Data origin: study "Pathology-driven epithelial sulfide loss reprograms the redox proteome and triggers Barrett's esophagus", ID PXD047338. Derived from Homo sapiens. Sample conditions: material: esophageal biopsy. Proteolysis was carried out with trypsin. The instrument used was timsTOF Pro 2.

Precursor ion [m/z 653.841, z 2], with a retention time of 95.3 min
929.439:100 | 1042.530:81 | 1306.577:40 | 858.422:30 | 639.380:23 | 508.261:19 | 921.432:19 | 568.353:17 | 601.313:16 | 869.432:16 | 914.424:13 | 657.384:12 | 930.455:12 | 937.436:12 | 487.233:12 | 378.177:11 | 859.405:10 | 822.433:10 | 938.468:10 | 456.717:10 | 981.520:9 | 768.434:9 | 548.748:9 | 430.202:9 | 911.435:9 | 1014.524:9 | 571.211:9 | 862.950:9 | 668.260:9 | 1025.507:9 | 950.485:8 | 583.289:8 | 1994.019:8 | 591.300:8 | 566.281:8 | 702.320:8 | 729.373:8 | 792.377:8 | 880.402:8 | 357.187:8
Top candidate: NKNPFQEAIVF (0.99)
Formula: C61H91N15O17 | Bond coverage: 6 of 10 | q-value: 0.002 | Organism: Homo sapiens | Neutral mass: 1305.667 Da | Termini: one end was not made by the enzyme
Fragment assignments:
929.439:100 (b8) | 1042.530:81 (b9) | 1306.577:40 (?) | 858.422:30 (b7) | 639.380:23 (?) | 508.261:19 (?) | 921.432:19 (?) | 568.353:17 (?) | 601.313:16 (b5) | 869.432:16 (?) | 914.424:13 (?) | 657.384:12 (?) | 930.455:12 (?) | 937.436:12 (?) | 487.233:12 (int. NPFQ) | 378.177:11 (?) | 859.405:10 (?) | 822.433:10 (?) | 938.468:10 (?) | 456.717:10 (b8-NH3 2+) | 981.520:9 (?) | 768.434:9 (?) | 548.748:9 (?) | 430.202:9 (?) | 911.435:9 (b8-H2O) | 1014.524:9 (?) | 571.211:9 (?) | 862.950:9 (?) | 668.260:9 (?) | 1025.507:9 (b9-NH3) | 950.485:8 (y8) | 583.289:8 (b5-H2O) | 1994.019:8 (?) | 591.300:8 (?) | 566.281:8 (?) | 702.320:8 (?) | 729.373:8 (b6) | 792.377:8 (?) | 880.402:8 (?) | 357.187:8 (b3)